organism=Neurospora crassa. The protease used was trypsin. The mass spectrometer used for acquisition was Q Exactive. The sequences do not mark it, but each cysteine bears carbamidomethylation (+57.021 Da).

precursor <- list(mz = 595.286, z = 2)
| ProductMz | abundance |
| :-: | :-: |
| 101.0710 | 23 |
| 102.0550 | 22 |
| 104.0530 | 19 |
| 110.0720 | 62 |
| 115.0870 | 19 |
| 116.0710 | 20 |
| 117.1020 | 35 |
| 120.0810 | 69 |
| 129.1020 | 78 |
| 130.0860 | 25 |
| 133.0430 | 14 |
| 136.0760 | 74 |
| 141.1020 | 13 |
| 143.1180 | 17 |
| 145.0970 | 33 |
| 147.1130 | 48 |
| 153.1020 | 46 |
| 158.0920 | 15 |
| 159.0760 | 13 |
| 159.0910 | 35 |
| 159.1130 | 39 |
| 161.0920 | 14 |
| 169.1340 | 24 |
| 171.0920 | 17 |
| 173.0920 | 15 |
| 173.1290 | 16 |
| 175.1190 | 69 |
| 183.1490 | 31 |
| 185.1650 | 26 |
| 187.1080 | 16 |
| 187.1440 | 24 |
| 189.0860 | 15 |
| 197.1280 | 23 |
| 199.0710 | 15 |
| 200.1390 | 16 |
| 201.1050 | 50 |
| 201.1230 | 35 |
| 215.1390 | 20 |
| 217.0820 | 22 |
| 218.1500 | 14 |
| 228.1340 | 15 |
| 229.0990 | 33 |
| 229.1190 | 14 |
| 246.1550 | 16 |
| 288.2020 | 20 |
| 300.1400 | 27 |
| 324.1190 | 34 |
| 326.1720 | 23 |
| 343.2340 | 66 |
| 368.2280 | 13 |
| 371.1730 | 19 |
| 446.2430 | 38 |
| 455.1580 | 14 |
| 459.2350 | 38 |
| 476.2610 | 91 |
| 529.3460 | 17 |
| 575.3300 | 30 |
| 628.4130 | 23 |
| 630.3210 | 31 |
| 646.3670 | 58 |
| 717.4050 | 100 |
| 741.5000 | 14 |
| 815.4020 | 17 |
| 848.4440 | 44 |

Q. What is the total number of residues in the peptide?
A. 11 residues in total.

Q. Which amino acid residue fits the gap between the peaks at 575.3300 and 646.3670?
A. Between the peaks lies a gap of 71.0370, matching alanine (A), for which the residue mass is 71.0371.

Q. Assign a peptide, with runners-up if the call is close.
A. EDPMAAVPGFR, almost certain

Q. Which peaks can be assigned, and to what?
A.
m/z 102.0550: a1+
m/z 104.0530: M immonium
m/z 120.0810: F immonium
m/z 158.0920: y1-NH3+
m/z 175.1190: y1+
m/z 217.0820: a2+
m/z 300.1400: int PMA
m/z 324.1190: b3-H2O+
m/z 371.1730: int PMAA
m/z 455.1580: b4-H2O+
m/z 459.2350: y4-NH3+
m/z 476.2610: y4+
m/z 575.3300: y5+
m/z 646.3670: y6+
m/z 717.4050: y7+
m/z 848.4440: y8+

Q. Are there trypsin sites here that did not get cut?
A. Count: 0.

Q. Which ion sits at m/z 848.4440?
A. The ion y8+ accounts for m/z 848.4440: the last 8 residues (MAAVPGFR), charge 1+.

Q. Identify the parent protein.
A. GYF domain-containing protein (NCU09657, Q7S266), residues 1478 to 1488.

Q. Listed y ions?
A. y1, y4, y5, y6, y7 and y8.